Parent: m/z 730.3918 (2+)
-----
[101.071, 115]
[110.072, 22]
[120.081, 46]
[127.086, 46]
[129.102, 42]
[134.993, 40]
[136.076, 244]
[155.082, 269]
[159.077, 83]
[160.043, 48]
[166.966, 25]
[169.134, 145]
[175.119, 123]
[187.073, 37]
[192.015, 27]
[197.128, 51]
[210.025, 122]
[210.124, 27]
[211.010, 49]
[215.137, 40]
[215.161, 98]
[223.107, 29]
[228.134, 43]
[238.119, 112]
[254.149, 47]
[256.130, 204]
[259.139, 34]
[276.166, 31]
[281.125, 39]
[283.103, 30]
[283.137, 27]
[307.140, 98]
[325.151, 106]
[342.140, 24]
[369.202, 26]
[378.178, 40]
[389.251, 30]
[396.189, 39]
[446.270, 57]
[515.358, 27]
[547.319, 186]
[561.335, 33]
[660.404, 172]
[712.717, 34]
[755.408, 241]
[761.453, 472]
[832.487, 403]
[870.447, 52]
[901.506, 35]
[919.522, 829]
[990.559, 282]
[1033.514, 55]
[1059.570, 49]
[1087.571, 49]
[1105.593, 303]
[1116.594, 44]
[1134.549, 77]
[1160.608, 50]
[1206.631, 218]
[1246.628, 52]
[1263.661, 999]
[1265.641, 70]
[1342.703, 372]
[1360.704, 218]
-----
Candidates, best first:
#1 VPGTS[Formyl]ASATLTGLTR 0.90
Mods: formylation on S5 | Formula: C61H106N18O23 | Cleavages seen: 14 of 14 | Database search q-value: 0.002 | Measured neutral mass: 1458.769 Da | Order not fixed by the main ion series: none
Peak assignments: y_13 = 1263.661; y_9 = 919.522; y_7 = 761.453; y_8 = 832.487; y_14-H2O = 1342.703; y_11 = 1105.593; y_10 = 990.559; internal PG = 155.082; y_12 = 1206.631; y_14 = 1360.704; internal PGT = 256.130; y_5 = 547.319; y_6 = 660.404; a_2 = 169.134; y_1 = 175.119; internal PGT-H2O = 238.119; internal GT = 159.077; y_4 = 446.270; y_13-NH3 = 1246.628; b_2 = 197.128; y_11-H2O = 1087.571; b_3 = 254.149; internal PG-CO = 127.086; internal TL = 215.137; internal S[Formyl]A = 187.073; y_9-H2O = 901.506; y_2-NH3 = 259.139; y_2 = 276.166; y_3 = 389.251

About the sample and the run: Cleaved with trypsin. The experiment used Q Exactive HF as its mass spectrometer.